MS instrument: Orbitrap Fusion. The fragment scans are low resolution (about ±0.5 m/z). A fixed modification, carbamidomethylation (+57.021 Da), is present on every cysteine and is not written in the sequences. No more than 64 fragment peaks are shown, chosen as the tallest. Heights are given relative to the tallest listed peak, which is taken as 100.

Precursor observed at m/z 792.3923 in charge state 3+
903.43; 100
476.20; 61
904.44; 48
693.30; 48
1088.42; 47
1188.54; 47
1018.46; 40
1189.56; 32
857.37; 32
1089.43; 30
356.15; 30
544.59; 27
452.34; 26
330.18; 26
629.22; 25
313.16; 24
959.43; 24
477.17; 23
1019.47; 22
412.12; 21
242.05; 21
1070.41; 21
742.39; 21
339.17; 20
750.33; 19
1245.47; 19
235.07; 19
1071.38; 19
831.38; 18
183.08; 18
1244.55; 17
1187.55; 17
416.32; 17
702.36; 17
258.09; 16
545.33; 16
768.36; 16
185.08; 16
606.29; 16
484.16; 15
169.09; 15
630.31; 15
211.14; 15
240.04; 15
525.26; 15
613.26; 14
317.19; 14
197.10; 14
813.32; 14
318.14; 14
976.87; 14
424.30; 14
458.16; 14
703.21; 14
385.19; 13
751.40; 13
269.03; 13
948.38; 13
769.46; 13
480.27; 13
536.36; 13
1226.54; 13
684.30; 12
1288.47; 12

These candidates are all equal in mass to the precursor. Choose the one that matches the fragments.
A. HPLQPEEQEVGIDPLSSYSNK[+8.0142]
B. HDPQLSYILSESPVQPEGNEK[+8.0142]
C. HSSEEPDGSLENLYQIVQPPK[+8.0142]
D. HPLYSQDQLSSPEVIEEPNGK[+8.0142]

A - HPLQPEEQEVGIDPLSSYSNK[+8.0142]. Matching the b and y ions to the spectrum gives 20 for A, 3 for B, 2 for C and 5 for D.

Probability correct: 0.99
Peak identities: 269.03 (y2) | 356.15 (y3) | 606.29 (y5) | 693.30 (y6) | 903.43 (y8) | 452.34 (y8^2) | 1018.46 (y9) | 1188.54 (y11) | 235.07 (b2) | 476.20 (b4) | 702.36 (b6) | 831.38 (b7) | 416.32 (b7^2) | 959.43 (b8) | 480.27 (b8^2) | 1088.42 (b9) | 1187.55 (b10) | 1244.55 (b11) | 339.17 (y3-NH3) | 330.18 (b3-H2O) | 458.16 (b4-H2O) | 684.30 (b6-H2O) | 813.32 (b7-H2O) | 1070.41 (b9-H2O) | 1226.54 (b11-H2O) | 477.17 (b4 13C) | 904.44 (y8 13C) | 1019.47 (y9 13C) | 1089.43 (b9 13C) | 1189.56 (y11 13C)